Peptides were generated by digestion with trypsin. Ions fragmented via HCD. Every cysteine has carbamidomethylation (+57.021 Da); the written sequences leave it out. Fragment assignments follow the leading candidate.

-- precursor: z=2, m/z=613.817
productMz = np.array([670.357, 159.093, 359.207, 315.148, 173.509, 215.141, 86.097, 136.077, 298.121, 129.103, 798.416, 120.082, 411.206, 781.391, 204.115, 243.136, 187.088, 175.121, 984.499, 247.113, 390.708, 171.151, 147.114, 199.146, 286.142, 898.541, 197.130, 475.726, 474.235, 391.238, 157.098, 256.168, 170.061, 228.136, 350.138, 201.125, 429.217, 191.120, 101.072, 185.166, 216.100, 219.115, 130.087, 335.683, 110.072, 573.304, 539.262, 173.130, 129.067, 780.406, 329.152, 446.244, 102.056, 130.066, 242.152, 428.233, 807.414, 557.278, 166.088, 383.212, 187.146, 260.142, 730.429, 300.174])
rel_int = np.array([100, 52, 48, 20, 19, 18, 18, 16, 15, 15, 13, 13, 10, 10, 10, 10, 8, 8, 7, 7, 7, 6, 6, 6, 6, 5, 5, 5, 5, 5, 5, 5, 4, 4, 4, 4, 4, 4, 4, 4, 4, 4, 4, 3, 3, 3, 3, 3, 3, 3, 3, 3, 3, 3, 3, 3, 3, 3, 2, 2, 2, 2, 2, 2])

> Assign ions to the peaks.
ion	m/z
y1 +R	175.121
y3 +PS	359.207
y4 +D	474.235
y5 +V	573.304
y6 +P	670.357
y6²⁺	335.683
y7 +Q	798.416
y8 +W	984.499
b2 +EL	243.136
b3 +W	429.217
b4 +Q	557.278
y7-H2O	780.406
y7-NH3	781.391
y7-H2O²⁺	390.708
b3-H2O	411.206
b4-H2O	539.262
a1	102.056
a2	215.141
internal PV	197.130
internal LW	300.174
internal WQ	315.148
internal LWQ	428.233
imm(L/I)	86.097
imm(Q)	101.072
imm(W)	159.093

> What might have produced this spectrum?
ELWQPVDPSR 99%

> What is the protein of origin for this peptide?
Protein HRI1 (HRI1, Q05905), residues 127 to 136.

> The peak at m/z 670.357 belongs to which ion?
The signal at m/z 670.357 is annotated y6: the last 6 residues (PVDPSR), charge 1+.

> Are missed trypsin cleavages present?
There are none.